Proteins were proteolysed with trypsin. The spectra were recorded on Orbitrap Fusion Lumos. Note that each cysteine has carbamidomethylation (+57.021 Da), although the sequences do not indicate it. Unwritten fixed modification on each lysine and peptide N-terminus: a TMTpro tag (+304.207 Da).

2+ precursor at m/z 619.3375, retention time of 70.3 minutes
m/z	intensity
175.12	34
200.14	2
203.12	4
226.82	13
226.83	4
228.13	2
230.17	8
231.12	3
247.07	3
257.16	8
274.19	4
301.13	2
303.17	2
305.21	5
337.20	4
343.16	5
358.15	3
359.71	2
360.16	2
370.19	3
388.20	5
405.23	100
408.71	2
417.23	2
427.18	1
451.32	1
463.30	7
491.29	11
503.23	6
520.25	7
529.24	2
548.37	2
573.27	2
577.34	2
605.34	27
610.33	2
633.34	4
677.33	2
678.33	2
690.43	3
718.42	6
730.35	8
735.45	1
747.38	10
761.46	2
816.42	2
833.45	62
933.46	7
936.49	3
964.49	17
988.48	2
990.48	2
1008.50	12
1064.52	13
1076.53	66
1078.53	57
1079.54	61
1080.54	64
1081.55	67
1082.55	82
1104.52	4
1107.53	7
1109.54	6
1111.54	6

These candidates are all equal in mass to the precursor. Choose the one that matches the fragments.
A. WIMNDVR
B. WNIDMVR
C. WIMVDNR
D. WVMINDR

Final answer: B, WNIDMVR.

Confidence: 99%
Peaks accounted for:
  175.12 y1
  274.19 y2
  405.23 y3
  520.25 y4
  633.34 y5
  747.38 y6
  491.29 b1
  605.34 b2
  718.42 b3
  833.45 b4
  964.49 b5
  257.16 y2-NH3
  388.20 y3-NH3
  503.23 y4-NH3
  730.35 y6-NH3
  816.42 b4-NH3
  463.30 a1
  577.34 a2
  690.43 a3
  936.49 a5
  610.33 precursor-H2O(2+)
  343.16 int(NID)
  360.16 int(IDM)
  305.21 cleaved tag